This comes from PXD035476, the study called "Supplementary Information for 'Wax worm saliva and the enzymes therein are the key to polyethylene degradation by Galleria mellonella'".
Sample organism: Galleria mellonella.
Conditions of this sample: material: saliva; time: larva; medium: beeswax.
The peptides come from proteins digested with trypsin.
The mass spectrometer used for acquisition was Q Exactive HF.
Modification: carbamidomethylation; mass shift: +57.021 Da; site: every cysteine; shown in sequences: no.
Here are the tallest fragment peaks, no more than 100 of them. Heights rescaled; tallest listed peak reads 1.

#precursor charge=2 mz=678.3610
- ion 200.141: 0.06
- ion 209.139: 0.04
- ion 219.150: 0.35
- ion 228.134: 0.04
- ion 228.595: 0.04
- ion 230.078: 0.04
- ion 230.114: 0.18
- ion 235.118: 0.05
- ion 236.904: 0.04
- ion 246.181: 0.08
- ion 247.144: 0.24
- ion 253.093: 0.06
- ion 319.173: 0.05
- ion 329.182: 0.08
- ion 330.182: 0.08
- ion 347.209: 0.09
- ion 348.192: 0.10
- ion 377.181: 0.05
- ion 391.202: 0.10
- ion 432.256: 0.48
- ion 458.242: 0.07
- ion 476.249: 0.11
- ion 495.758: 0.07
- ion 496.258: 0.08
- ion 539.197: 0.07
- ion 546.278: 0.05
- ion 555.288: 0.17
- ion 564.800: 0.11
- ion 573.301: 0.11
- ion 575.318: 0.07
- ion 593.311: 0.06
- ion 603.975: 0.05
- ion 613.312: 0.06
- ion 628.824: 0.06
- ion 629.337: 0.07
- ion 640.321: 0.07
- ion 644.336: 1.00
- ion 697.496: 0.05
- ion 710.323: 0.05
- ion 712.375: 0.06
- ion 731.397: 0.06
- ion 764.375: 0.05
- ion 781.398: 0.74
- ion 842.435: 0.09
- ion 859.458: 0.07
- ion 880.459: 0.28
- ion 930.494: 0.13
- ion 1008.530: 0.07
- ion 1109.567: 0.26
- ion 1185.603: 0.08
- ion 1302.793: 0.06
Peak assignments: QV-CO internal 200.141 | a2+ 219.150 | QV internal 228.134 | TQ internal 230.114 | HP internal 235.118 | b2+ 247.144 | y3+ 319.173 | TQV internal 329.182 | b3-H2O+ 330.182 | b3+ 348.192 | FTQ internal 377.181 | y7++ 391.202 | y4+ 432.256 | b4-H2O+ 458.242 | b4+ 476.249 | y9-H2O++ 495.758 | y9-H2O++ 13C 496.258 | y10-H2O++ 546.278 | y10++ 555.288 | b5+ 575.318 | y11++ 628.824 | y6+ 644.336 | b6+ 712.375 | y7-NH3+ 764.375 | y7+ 781.398 | y8+ 880.459 | y9+ 1008.530 | y10+ 1109.567
Putative peptide: VFTQVHPDLGSR
How sure: almost certain, 99%
Modifications: none | Theoretical neutral mass: 1354.6993 Da | Explained intensity: 76% | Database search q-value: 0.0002 | Taxon: Galleria mellonella | Stretches of unproven order: P7-D8, G10-R12